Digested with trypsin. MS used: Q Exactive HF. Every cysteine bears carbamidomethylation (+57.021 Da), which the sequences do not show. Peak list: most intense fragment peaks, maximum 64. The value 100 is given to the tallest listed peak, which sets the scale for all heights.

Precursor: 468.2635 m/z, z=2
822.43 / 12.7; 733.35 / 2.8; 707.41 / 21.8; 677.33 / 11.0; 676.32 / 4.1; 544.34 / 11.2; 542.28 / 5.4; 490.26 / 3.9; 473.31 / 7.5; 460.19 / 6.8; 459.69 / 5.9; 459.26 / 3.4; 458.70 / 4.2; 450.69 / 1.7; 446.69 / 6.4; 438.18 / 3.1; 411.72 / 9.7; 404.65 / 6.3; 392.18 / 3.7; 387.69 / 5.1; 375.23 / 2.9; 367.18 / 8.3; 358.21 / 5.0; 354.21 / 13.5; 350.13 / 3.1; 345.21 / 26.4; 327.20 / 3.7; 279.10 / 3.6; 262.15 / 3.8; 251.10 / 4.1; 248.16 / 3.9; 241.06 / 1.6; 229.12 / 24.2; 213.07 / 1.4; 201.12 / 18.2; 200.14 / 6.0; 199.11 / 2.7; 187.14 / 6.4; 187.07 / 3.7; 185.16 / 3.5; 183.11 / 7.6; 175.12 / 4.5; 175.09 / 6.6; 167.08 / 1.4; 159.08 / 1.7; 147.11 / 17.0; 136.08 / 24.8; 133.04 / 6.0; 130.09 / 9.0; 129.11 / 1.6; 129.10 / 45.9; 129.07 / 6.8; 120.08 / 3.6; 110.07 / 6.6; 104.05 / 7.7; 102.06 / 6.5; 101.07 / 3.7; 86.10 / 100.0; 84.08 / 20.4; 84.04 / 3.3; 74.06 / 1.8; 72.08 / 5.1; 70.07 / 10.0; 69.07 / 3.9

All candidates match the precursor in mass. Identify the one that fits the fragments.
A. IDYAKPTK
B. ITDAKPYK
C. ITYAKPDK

A fits best. Ion matches (b and y): 11 for A, 3 for B and 3 for C.

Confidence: very high
Annotation: imm L/I = 86.10 | y1-H2O = 129.10 | y3 = 345.21 | imm Y = 136.08 | b2 = 229.12 | y6 = 707.41 | imm K-NH3 = 84.08 | a2 = 201.12 | y1 = 147.11 | y6(2+) = 354.21 | y7 = 822.43 | y5 = 544.34 | imm P = 70.07 | y7(2+) = 411.72 | y1-NH3 = 130.09 | y4 = 473.31 | internal AK = 200.14 | internal DY-CO = 251.10 | y2 = 248.16 | y3-H2O = 327.20 | b3 = 392.18 | internal DY = 279.10 | parent-H2O(2+) = 459.26 | internal DYA = 350.13 | internal PT = 199.11 | imm T = 74.06